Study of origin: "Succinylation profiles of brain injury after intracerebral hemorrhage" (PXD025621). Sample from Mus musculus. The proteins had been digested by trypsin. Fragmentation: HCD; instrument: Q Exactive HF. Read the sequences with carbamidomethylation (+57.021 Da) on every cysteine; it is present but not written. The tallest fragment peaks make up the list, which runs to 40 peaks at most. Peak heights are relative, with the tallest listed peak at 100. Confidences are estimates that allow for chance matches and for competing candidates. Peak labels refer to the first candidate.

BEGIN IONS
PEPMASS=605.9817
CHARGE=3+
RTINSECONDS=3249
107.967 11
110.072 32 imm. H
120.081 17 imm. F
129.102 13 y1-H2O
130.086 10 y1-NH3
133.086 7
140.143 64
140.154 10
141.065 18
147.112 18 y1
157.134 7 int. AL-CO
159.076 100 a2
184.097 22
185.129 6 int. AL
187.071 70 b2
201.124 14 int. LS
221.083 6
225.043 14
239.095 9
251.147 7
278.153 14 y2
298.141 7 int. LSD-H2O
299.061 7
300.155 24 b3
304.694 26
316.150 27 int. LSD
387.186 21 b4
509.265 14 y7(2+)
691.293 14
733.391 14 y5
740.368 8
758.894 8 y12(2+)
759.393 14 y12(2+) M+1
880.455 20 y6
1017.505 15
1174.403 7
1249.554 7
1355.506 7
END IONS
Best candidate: DALSDLALHFLNK[Succinyl]MK (confidence 0.99)
PTMs: succinylation on K13
Mass error: -0.2 ppm
Intensity explained: 64%
Bond coverage: 8 of 14
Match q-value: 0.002